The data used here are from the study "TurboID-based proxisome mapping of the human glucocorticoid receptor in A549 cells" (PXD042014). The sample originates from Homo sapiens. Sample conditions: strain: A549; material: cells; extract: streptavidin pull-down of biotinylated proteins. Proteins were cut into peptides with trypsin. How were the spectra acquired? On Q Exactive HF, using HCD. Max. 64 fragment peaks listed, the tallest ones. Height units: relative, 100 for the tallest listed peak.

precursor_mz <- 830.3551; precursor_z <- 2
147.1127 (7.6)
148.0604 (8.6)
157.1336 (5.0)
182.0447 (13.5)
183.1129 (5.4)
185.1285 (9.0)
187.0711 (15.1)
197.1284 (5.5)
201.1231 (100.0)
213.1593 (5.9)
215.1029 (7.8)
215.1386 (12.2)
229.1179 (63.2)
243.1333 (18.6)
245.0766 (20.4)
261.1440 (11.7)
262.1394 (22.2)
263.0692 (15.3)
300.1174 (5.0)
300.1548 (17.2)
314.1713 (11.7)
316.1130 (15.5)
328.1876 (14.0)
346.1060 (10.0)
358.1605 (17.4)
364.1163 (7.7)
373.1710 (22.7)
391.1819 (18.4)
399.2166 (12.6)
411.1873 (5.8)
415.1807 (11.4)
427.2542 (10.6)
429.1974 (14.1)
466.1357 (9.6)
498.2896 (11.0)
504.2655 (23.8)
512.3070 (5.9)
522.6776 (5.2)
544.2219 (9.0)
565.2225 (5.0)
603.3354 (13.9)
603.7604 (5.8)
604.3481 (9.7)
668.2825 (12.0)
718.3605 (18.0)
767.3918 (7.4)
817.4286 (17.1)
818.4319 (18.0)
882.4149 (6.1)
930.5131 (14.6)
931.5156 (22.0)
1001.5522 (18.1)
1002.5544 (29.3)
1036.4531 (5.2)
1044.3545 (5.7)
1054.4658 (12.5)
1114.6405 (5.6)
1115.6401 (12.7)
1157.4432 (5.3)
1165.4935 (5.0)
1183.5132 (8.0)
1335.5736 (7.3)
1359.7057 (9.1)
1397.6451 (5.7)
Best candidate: DM(ox)TLEGDDLILEIE and a calcium ion in place of two protons (+37.947 Da), position not fixed by the fragments
Probability: 0.40
Next best: none close
Observed mass: 1658.696 Da
Ion assignments: 148.0604 y1, 261.1440 y2, 882.4149 y7, 1054.4658 y9, 1183.5132 y10, 1397.6451 y12, 263.0692 b2, 364.1163 b3, 1044.3545 b9, 1157.4432 b10, 243.1333 y2-H2O, 1036.4531 y9-H2O, 1165.4935 y10-H2O, 300.1174 b3-CH4SO, 346.1060 b3-H2O, 1335.5736 b12-CH4SO